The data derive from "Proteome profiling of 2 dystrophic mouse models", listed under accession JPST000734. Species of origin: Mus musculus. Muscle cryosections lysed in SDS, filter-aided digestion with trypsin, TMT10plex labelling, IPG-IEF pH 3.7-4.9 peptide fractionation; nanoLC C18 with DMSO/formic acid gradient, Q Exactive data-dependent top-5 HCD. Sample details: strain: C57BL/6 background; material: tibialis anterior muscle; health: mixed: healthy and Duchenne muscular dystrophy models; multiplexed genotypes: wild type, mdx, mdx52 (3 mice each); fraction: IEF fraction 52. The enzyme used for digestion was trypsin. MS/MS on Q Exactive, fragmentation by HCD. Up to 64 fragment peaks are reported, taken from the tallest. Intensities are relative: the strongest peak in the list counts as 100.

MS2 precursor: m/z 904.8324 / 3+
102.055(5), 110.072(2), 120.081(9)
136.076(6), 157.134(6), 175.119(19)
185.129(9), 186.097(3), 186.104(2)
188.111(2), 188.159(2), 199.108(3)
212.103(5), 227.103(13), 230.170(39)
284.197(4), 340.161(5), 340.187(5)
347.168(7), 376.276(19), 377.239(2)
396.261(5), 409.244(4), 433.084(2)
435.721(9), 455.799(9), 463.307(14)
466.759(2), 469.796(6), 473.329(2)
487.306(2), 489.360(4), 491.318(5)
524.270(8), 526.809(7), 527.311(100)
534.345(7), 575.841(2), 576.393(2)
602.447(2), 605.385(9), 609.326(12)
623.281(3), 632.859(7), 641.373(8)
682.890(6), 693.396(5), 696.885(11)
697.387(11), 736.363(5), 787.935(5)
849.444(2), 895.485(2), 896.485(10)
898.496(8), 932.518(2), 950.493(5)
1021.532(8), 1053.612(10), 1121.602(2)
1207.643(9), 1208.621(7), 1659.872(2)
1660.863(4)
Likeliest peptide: (+229.16)-FK(+229.16)GFDPNQISVATLLFEGDR
Estimated confidence: 0.99
Modifications: a TMT 6/10/11-plex tag on the N-terminus and a TMT 6/10/11-plex tag on K2 | Monoisotopic mass: 2711.4688 Da | Explained intensity: 56% | Protein: Alkyldihydroxyacetonephosphate synthase, peroxisomal (Agps, Q8C0I1) | Organism: Mus musculus
Fragment annotation: b5²⁺ (527.31), cleaved tag (230.17), y1 (175.12), b8²⁺ M+1 (697.39), b8²⁺ (696.89), b5 (1053.61), imm(F) (120.08), y11 (1207.64), y9 (1021.53), y3 (347.17), b7²⁺ (632.86), b4²⁺ (469.80), int. PNQ (340.16), imm(E) (102.06), int. PN (212.10), y6 (736.36), y8 (950.49), b10-H2O²⁺ (787.94), b3²⁺ (396.26), y15 M+1 (1660.86), y5 (623.28), b13²⁺ (932.52), b1 (377.24), y7 (849.44), y15 (1659.87), b6²⁺ (575.84)